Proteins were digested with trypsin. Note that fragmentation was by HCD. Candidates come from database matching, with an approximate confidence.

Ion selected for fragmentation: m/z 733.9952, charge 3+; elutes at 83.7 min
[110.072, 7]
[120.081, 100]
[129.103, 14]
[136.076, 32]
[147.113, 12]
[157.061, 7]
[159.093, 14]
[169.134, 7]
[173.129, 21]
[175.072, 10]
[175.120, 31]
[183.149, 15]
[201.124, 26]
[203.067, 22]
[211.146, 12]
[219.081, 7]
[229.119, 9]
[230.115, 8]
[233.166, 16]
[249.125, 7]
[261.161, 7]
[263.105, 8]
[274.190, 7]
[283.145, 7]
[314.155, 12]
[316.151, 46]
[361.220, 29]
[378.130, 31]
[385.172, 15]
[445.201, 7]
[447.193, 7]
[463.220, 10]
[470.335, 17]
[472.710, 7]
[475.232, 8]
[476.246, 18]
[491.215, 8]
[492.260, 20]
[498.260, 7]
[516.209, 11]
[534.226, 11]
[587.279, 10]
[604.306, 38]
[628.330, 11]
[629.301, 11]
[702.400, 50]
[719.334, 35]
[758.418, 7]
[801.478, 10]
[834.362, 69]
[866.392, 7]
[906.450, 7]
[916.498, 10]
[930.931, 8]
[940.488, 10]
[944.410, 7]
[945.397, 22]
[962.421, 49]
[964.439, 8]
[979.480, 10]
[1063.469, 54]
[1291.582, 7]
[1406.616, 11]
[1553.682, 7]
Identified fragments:
y1 175.12
y2 274.19
y3 361.22
y4 476.25
y5 604.31
y6 719.33
y7 834.36
y8 962.42
y9 1063.47
y11 1291.58
y12 1406.62
y13 1553.68
b2 203.07
b3 316.15
b4 447.19
b5 534.23
y4-17(2+) 230.12
y5-17 587.28
y8-18 944.41
y8-17 945.40
y8-18(2+) 472.71
b5-18 516.21
b6-18 629.30
a2 175.07
int. SI-28 173.13
int. SI 201.12
int. MS 219.08
int. DI 229.12
int. IF-28 233.17
int. IF 261.16
int. FD 263.11
int. FDD 378.13
int. SIFD 463.22
int. IFDD 491.22
imm(F) 120.08
Peptide matches:
1) SDIMSIFDDLTQDDQDSVR, probability 0.99
Mods: none
Calculated mass: 2198.9638 Da
Mass error: +0.0 ppm
Intensity explained: 68%
Backbone bonds with an ion: 16 of 18
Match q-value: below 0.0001
Order not shown by the fragments: S1-D2, D9-L10